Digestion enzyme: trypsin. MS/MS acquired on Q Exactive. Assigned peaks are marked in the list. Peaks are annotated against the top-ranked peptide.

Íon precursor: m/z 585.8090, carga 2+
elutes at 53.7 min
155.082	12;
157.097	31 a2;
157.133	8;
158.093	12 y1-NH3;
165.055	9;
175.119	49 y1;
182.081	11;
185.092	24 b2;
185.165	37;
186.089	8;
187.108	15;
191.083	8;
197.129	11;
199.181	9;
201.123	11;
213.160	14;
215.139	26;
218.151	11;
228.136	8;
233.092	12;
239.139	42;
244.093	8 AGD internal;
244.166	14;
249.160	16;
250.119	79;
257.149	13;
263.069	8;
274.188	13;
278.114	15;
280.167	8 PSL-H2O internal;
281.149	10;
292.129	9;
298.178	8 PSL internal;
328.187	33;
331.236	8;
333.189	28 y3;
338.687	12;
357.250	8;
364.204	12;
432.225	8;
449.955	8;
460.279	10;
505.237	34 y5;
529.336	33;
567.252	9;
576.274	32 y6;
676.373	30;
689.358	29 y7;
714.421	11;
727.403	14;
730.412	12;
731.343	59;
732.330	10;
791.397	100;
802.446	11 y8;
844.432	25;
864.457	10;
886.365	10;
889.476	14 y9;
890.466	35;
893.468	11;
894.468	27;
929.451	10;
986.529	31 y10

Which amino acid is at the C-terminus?
It is arginine (R).

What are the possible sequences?
1) PSPSLLAGDTGR (confident)

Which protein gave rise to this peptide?
Succinate dehydrogenase [ubiquinone] cytochrome b small subunit (THAPSDRAFT_22842, B8C3G4, Thalassiosira pseudonana), residues 41 to 52.